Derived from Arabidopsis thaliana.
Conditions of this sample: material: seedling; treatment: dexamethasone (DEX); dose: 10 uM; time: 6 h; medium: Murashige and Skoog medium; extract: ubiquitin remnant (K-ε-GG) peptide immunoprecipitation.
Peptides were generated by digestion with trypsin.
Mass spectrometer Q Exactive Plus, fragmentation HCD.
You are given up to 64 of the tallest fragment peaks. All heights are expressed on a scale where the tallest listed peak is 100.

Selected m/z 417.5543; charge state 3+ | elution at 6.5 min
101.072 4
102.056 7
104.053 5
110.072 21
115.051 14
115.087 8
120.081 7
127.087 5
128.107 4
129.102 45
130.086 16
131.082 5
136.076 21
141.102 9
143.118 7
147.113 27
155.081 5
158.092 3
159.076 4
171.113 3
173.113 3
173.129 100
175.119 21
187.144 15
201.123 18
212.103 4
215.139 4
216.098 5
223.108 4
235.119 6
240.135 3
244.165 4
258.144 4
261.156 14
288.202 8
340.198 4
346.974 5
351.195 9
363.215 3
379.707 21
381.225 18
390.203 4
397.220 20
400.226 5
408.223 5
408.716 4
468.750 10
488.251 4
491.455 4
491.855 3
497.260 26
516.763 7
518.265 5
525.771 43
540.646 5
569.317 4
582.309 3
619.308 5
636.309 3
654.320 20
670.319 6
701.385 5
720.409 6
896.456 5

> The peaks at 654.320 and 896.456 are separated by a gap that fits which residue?
The peaks are 242.136 apart, matching lysine (K) with a diglycine remnant of ubiquitin with residue mass 242.138.

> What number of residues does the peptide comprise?
A total of 11 residues.

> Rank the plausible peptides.
SLGPK(+114.04)GSEPHK
Probability correct: 0.99

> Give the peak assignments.
* 102.06 = imm(E)
* 110.07 = imm(H)
* 127.09 = internal-GP-CO
* 129.10 = y1-H2O
* 130.09 = y1-NH3
* 143.12 = internal-LG-CO
* 147.11 = y1
* 155.08 = internal-GP
* 171.11 = internal-LG
* 173.13 = a2
* 201.12 = b2
* 235.12 = internal-PH
* 240.14 = b3-H2O
* 258.14 = b3
* 340.20 = internal-PK(+114.04)
* 363.22 = y3-H2O
* 381.23 = y3
* 397.22 = internal-GPK(+114.04)
* 488.25 = y8-H2O 2+
* 497.26 = y8 2+
* 516.76 = y9-H2O 2+
* 525.77 = y9 2+
* 582.31 = y10 2+
* 636.31 = y6-H2O
* 654.32 = y6
* 896.46 = y7

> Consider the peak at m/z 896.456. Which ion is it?
m/z 896.456 = y7; the last 7 residues (KGSEPHK), charge 1+.